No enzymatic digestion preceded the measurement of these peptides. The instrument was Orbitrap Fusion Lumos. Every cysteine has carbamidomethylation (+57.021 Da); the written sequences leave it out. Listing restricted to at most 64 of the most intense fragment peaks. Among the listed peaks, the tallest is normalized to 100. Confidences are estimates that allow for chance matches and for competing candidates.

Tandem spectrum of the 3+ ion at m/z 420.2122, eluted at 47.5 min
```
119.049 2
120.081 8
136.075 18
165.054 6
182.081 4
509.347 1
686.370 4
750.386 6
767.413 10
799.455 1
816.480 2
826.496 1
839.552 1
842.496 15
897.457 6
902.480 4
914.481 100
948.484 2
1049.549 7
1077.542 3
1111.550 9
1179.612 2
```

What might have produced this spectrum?
FPRERLDYY (0.99)

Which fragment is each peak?
914.481 b7+ | 136.075 imm. Y | 767.413 internal-PRERLD | 1111.550 y8+ | 120.081 imm. F | 1049.549 a8+ | 897.457 b7-NH3+ | 182.081 y1+ | 686.370 b5+ | 1077.542 b8+ | 799.455 b6+

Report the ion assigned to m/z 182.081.
The peak at m/z 182.081 belongs to y1+, i.e. the last residue (Y), charge 1+.

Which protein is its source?
Ankyrin repeat and MYND domain-containing protein 2 (ANKMY2, Q8IV38, Homo sapiens), residues 136 to 144.